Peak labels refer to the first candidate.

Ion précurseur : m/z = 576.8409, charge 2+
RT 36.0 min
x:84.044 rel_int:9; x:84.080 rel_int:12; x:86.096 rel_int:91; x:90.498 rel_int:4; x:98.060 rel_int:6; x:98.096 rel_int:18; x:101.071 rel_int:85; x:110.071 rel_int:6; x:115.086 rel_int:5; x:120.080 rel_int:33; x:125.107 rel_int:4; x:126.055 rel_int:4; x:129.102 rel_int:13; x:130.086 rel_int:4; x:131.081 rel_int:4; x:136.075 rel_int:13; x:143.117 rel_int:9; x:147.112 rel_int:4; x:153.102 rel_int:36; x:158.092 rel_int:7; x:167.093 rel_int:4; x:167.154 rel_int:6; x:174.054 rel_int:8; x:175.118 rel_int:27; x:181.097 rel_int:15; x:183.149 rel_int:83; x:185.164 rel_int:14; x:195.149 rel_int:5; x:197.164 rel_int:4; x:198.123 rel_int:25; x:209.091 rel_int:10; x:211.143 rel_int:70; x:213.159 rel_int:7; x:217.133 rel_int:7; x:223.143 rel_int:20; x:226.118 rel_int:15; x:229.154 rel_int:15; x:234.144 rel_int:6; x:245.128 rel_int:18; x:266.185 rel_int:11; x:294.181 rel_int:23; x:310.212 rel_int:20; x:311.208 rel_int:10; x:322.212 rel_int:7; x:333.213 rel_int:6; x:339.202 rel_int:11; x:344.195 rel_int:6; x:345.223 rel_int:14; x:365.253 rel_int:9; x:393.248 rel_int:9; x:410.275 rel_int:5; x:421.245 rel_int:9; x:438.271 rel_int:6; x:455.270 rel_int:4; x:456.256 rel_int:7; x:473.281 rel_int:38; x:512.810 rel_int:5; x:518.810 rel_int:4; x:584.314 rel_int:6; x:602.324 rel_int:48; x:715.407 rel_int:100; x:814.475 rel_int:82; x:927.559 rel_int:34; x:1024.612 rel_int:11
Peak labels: [(175.118, "y1"), (345.223, "y3"), (473.281, "y4"), (602.324, "y5"), (715.407, "y6"), (814.475, "y7"), (927.559, "y8"), (1024.612, "y9"), (512.810, "y9(2+)"), (226.118, "b2"), (339.202, "b3"), (438.271, "b4"), (158.092, "y1-NH3"), (455.270, "y4-H2O"), (456.256, "y4-NH3"), (584.314, "y5-H2O"), (101.071, "a1"), (198.123, "a2"), (311.208, "a3"), (410.275, "a4"), (183.149, "int. PL-CO"), (185.164, "int. LV-CO"), (211.143, "int. PL"), (213.159, "int. LV"), (310.212, "int. PLV"), (84.044, "immonium E-H2O"), (86.096, "immonium L/I")]
Shortlist:
1) (+57.02)-APLVLEQGLR, 85%
2) something else, 15%
PTMs: carbamidomethylation on the N-terminus; Elemental formula: C51H89N15O15; Share of listed intensity explained: 69%; Cleavages seen: 8 of 9; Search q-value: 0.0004; Measured neutral mass: 1151.667 Da

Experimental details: Sample details: genotype: wild type. Digestion: trypsin. Fragmented using HCD.